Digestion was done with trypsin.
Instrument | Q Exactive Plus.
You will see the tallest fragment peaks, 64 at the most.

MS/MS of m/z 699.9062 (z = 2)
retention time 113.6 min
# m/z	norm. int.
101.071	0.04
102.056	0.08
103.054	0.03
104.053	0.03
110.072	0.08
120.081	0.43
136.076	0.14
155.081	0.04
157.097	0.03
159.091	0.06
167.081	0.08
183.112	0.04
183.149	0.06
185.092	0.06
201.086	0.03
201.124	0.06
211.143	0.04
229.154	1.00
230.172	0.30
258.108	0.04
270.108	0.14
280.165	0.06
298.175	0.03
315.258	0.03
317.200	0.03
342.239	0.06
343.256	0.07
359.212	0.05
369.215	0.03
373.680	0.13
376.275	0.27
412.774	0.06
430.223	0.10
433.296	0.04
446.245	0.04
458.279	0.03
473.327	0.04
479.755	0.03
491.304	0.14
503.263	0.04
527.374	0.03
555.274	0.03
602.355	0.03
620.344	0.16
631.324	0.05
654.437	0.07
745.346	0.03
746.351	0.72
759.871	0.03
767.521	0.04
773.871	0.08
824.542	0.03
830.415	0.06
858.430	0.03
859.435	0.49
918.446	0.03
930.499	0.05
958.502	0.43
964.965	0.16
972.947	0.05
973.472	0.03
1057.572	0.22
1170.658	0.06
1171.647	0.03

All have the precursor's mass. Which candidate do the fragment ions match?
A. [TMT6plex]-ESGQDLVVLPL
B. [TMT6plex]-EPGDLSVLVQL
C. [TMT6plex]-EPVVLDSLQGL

Final answer: A, [TMT6plex]-ESGQDLVVLPL. How many b and y ions does each candidate match? 11 for A, 1 for B and 1 for C.

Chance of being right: 0.99
Ion assignments:
y2 229.154
y3 342.239
b1 359.212
b2 446.245
b3 503.263
b4 631.324
b5 746.351
b6 859.435
b7 958.502
b8 1057.572
b9 1170.658
y2-18 211.143
imm. Q 101.071
imm. E 102.056
cleaved tag 230.172